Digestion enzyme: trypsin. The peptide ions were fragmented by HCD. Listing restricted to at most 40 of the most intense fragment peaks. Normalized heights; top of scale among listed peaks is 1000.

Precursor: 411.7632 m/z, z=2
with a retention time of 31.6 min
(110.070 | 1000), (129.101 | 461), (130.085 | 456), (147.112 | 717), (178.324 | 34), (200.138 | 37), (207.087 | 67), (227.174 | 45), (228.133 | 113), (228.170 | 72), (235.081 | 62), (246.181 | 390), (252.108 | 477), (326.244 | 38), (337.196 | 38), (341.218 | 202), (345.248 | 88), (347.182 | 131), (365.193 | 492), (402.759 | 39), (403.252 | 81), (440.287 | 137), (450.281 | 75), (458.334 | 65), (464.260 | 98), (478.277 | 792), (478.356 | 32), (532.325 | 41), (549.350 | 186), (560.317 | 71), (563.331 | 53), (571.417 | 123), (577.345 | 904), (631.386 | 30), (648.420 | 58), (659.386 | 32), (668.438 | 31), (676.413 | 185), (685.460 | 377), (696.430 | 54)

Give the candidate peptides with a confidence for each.
HNILVVK (near certain, 99%)

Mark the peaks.
110.070 -> H immonium, 129.101 -> y1-H2O, 130.085 -> y1-NH3, 147.112 -> y1, 200.138 -> int NI-CO, 227.174 -> int IL, 228.133 -> int NI, 228.170 -> y2-H2O, 235.081 -> b2-NH3, 246.181 -> y2, 252.108 -> b2, 326.244 -> int ILV, 337.196 -> a3, 341.218 -> int NIL, 345.248 -> y3, 347.182 -> b3-H2O, 365.193 -> b3, 402.759 -> prec-H2O²⁺, 403.252 -> prec-NH3²⁺, 440.287 -> int NILV, 450.281 -> a4, 458.334 -> y4, 478.277 -> b4, 549.350 -> a5, 560.317 -> b5-NH3, 571.417 -> y5, 577.345 -> b5, 648.420 -> a6, 659.386 -> b6-NH3, 668.438 -> y6-NH3, 676.413 -> b6, 685.460 -> y6

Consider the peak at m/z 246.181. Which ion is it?
The peak at m/z 246.181 is the ion y2, which here means the last 2 residues (VK), charge 1+.

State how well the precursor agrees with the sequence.
The m/z should be 411.7634 in theory, so the error is -0.6 ppm.

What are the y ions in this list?
y1, y2, y3, y4, y5 and y6.

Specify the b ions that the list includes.
b2, b3, b4, b5 and b6.